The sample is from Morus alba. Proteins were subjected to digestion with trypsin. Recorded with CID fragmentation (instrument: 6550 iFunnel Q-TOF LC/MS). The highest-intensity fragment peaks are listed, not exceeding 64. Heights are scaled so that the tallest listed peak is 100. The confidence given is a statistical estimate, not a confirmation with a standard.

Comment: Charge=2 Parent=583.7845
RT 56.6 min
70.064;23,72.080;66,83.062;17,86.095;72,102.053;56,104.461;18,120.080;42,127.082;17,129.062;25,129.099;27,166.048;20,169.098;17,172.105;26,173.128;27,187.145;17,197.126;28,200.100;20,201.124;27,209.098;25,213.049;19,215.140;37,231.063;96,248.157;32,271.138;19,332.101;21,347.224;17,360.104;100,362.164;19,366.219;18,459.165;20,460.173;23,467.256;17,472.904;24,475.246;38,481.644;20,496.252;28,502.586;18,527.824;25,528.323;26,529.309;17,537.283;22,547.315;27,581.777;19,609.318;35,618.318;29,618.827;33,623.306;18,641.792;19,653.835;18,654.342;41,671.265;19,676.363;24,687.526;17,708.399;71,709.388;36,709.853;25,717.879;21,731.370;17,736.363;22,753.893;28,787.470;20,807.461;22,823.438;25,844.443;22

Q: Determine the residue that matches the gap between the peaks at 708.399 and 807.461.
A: They sit 99.062 apart, and that matches valine (V) (residue mass 99.068).

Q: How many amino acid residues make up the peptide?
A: 10 amino acid residues.

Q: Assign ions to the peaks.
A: [(248.157, "y2 +TK"), (347.224, "y3 +V"), (609.318, "y5 +DF"), (708.399, "y6 +V"), (807.461, "y7 +V"), (231.063, "b2 +DD"), (360.104, "b3 +E"), (459.165, "b4 +V"), (213.049, "b2-H2O"), (332.101, "a3"), (72.080, "imm V"), (102.053, "imm E"), (120.080, "imm F")]

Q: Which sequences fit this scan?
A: DDEVVDFVTK
Probability: 99%
Also possible: none

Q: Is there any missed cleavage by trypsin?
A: None.